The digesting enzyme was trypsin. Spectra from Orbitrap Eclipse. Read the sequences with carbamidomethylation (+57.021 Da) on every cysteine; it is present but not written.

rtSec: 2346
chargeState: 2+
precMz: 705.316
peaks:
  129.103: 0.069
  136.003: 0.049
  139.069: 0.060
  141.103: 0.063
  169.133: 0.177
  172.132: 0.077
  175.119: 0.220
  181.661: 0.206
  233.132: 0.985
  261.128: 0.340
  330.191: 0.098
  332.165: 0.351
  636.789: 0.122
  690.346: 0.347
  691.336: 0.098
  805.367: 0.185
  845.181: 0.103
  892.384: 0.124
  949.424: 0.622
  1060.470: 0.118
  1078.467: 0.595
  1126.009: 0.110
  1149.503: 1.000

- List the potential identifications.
  M[Oxidation]IAEGSDGTEIDR
P(correct): 99%

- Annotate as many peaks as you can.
  175.12 = y1 +R, 690.35 = y6, 805.37 = y7 +D, 949.42 = y9 +GS, 1078.47 = y10 +E, 1149.50 = y11 +A, 261.13 = b2 +M[Oxidation]I, 332.17 = b3 +A, 233.13 = a2

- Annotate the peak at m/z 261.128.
  The annotation at m/z 261.128 is b2, which stands for the first 2 residues (MI), charge 1+.

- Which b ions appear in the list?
  b2 and b3.

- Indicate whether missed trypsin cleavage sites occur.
  It has none.